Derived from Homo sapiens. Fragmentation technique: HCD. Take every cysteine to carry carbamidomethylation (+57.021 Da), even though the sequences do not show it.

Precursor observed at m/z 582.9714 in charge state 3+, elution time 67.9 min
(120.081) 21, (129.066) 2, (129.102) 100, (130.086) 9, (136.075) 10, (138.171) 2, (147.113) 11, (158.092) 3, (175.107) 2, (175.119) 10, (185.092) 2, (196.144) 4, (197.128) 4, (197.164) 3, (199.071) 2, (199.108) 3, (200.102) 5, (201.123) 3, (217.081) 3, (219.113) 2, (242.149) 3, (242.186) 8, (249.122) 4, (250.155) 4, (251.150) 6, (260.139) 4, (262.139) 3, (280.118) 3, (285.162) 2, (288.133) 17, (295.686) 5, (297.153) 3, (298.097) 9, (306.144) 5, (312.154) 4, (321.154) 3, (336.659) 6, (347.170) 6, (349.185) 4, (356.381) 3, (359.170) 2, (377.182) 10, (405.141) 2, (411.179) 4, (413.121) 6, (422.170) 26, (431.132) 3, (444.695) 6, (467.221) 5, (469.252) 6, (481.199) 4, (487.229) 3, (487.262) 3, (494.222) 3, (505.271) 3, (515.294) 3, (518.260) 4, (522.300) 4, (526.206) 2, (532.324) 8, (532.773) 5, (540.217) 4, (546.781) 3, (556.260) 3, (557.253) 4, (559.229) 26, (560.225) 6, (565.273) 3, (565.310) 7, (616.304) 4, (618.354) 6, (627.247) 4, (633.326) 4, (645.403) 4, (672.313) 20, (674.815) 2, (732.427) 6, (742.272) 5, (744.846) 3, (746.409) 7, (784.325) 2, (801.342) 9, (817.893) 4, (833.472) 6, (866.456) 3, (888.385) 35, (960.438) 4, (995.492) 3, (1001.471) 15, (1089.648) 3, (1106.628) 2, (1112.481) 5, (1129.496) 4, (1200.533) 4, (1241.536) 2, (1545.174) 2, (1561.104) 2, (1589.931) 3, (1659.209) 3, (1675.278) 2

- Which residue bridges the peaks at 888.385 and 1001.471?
  Between the peaks lies a gap of 113.086, matching leucine or isoleucine (L/I), for which the residue mass is 113.084.

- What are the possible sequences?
  1. LKGTFAQLSELHCDK 90%

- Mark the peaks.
  120.08: immonium F
129.10: y1-H2O
130.09: y1-NH3
147.11: y1
242.19: b2
262.14: y2
280.12: y4 2+
288.13: GTF-H2O internal
306.14: GTF internal
336.66: y5 2+
347.17: FAQ internal
377.18: GTFA internal
405.14: y3-NH3
411.18: LHC internal
413.12: HCD internal
422.17: y3
444.70: y7 2+
467.22: SELH internal
526.21: LHCD internal
556.26: y9-H2O 2+
559.23: y4
565.27: y9 2+
618.35: b6
672.31: y5
744.85: y13-NH3 2+
784.33: y6-NH3
888.39: y7
1001.47: y8